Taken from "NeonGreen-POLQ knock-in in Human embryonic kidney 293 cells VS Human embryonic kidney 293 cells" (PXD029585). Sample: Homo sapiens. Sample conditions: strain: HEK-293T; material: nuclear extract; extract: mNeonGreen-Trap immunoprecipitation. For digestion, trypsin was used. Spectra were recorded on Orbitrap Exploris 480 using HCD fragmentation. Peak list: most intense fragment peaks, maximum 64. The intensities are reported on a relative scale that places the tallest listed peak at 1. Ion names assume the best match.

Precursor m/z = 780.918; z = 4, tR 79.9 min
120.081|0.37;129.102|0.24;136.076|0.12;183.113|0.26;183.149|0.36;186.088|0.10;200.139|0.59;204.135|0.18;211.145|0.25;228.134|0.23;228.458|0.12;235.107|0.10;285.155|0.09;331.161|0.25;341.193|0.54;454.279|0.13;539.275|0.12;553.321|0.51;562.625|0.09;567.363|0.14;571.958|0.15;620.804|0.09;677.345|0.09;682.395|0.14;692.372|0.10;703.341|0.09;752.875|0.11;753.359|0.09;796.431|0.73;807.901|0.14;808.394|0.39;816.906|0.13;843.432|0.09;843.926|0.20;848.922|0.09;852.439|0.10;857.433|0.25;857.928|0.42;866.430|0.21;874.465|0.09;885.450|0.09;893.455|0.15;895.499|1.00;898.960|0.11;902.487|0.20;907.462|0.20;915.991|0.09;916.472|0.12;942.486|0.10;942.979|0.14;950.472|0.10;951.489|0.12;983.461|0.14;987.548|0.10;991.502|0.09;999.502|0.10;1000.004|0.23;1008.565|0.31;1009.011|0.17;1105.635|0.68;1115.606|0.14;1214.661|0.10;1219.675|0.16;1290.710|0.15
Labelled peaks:
mz,ion
120.081,F immonium
129.102,y1-H2O
183.149,internal PL-CO
186.088,internal AN
200.139,a2
204.135,y2
211.145,internal PL
228.134,b2
285.155,internal VAN
331.161,internal TTQ
341.193,y3
454.279,y4
553.321,y10(2+)
567.363,y5
620.804,b11-NH3(2+)
677.345,b12-NH3(2+)
682.395,y6
753.359,b7-H2O
796.431,y7
807.901,b14-H2O(2+)
808.394,b14-NH3(2+)
816.906,b14(2+)
857.433,b15-H2O(2+)
857.928,b15-NH3(2+)
866.430,b15(2+)
895.499,y8
907.462,b16-NH3(2+)
942.486,b17-H2O(2+)
942.979,b17-NH3(2+)
951.489,b17(2+)
983.461,b9-NH3
999.502,b18-H2O(2+)
1000.004,b18-NH3(2+)
1105.635,y10
1219.675,y11
1290.710,y12
Best match: QVFGTHTTQKELFDVVANPLVNDLIHGK (secure, 99%)
Calculated monoisotopic mass: 3119.6404 Da
Share of listed intensity explained: 73%
Cleavages seen: 13 of 27
Source protein: Kinesin-like protein KIF23 (KIF23, Q02241)
Taxon: Homo sapiens
Precursor neutral mass: 3119.643 Da